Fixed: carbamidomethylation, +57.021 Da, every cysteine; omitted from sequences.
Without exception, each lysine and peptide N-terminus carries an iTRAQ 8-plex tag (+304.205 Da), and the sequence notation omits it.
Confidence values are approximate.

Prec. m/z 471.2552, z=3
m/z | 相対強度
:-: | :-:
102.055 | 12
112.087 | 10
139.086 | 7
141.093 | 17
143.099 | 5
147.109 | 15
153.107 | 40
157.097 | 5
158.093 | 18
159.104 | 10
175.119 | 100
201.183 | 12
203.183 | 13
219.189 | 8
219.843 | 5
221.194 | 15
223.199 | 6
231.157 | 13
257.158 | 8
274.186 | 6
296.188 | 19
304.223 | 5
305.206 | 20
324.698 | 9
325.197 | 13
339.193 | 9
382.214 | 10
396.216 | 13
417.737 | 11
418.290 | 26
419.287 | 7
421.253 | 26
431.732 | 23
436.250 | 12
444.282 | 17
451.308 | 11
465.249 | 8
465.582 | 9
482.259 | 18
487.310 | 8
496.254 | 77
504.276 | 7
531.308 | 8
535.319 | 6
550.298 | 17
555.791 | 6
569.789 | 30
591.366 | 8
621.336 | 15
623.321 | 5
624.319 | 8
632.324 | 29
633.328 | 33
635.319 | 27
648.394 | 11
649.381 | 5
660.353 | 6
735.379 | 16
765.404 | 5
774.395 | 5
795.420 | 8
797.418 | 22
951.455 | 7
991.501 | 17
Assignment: RSENAEFVR (confidence 99%)
Modified residues: only the fixed ones; Formula: C53[13C]7H98N19[15N]O19; Mass error: -6.0 ppm; Share of listed intensity explained: 47%; Cleavages seen: 7 of 8; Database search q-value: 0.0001; Protein match: Uncharacterized protein (C7M84_001968, A0A423TS89); Protein's organism: Penaeus vannamei; Peptide ends: one end was not made by the enzyme
Ions assigned: 102.055 -> imm E, 112.087 -> imm R-NH3, 158.093 -> y1-NH3, 175.119 -> y1, 231.157 -> b1²⁺, 257.158 -> y2-NH3, 274.186 -> y2, 339.193 -> b3²⁺, 396.216 -> b4²⁺, 421.253 -> y3, 431.732 -> b5²⁺, 465.249 -> precursor-H2O³⁺, 465.582 -> precursor-NH3³⁺, 496.254 -> b6²⁺, 531.308 -> b2-NH3, 550.298 -> y4, 569.789 -> b7²⁺, 621.336 -> y5, 649.381 -> a3, 660.353 -> b3-NH3, 735.379 -> y6, 774.395 -> b4-NH3, 951.455 -> y8, 991.501 -> b6

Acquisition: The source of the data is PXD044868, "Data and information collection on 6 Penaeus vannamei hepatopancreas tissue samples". Source organism: Penaeus vannamei. Conditions of this sample: material: hepatopancreas; treatment: white spot syndrome virus infection; time: 12 h post infection. Proteins were proteolysed with trypsin. Instrument for these spectra: Q Exactive HF.